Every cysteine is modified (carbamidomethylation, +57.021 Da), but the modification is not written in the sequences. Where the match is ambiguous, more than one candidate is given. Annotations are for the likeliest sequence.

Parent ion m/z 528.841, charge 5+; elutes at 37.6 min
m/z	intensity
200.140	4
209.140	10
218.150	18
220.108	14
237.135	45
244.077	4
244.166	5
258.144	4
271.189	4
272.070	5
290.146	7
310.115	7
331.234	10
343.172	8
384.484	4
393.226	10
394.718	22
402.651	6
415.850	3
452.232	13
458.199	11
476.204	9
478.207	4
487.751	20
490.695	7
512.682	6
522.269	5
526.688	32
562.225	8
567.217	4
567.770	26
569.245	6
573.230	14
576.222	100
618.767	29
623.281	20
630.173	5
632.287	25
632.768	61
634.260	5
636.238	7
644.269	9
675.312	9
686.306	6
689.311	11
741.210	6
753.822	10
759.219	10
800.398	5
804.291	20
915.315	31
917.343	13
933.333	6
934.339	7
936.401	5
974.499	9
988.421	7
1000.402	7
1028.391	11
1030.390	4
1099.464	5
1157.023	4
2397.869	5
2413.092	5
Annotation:
200.14 y2-H2O+
209.14 a2+
218.15 y2+
237.14 b2+
310.12 int. HGD
331.23 y3+
343.17 int. DRA
384.48 b9+++
393.23 b3+
394.72 y7++
452.23 y8++
458.20 int. ADDR
487.75 y9++
522.27 b4+
567.22 b9-H2O++
567.77 y10++
576.22 b9++
623.28 y11-H2O++
632.29 y11++
632.77 b10++
689.31 b11++
753.82 b12++
974.50 y9+
Likeliest peptide: VHK[Formyl]ECCHGDLLECADDRADLAK - 0.90
Modifications: formylation on K3
Chemical formula: C106H170N34O39S3
Calculated mass: 2639.1527 Da
Explained intensity: 56%
Bonds covered: 12 of 21
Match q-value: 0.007
From protein: Albumin (ALB, P02769)
Protein's organism: Bos taurus
Measured neutral mass: 2639.169 Da
Stretches of unproven order: V1-H2, C5-D9, D16-D19, A21-K22

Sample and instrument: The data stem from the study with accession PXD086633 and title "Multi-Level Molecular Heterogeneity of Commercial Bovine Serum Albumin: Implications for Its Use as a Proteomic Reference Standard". Sample origin: Bos taurus. The sample: material: commercial serum albumin preparation; commercial source: Amersham/GE Healthcare; extract: reduced, carbamidomethylated, trypsin digest. Proteolysis: trypsin. Spectra were recorded on Q Exactive using HCD fragmentation.